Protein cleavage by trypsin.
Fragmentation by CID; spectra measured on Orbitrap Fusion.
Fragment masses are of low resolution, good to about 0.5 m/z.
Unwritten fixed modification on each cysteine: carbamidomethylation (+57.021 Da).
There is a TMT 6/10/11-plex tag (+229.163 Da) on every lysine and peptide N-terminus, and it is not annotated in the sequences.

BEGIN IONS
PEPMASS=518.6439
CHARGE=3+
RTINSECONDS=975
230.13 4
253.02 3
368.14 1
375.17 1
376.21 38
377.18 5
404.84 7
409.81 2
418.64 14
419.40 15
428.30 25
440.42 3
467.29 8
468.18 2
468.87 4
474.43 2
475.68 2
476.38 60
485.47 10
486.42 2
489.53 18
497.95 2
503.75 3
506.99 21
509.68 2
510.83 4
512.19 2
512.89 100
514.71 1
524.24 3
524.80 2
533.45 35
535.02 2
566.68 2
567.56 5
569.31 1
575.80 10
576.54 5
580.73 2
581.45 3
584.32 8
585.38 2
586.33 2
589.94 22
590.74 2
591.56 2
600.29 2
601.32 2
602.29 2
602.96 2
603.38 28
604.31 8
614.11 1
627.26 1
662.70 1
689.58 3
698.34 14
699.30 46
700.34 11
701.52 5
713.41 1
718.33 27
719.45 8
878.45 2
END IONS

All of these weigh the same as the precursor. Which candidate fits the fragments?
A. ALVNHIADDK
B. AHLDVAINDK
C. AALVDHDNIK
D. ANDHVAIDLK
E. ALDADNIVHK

Choice C, AALVDHDNIK. A count of matched b and y ions gives 5 for A, 6 for B, 15 for C, 9 for D and 5 for E.

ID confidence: almost certain
What each peak is:
376.21 → y1
377.18 → y1 isotope
418.64 → b6++ or y9+++
428.30 → y5++
467.29 → b3-H2O or b7-H2O++
476.38 → b7++
512.89 → prec-H2O+++
524.24 → b8-H2O++
533.45 → b8++
580.73 → b9-H2O++
584.32 → b4
589.94 → b9++
603.38 → y3
604.31 → y3 isotope
699.30 → b5
718.33 → y4
719.45 → y4 isotope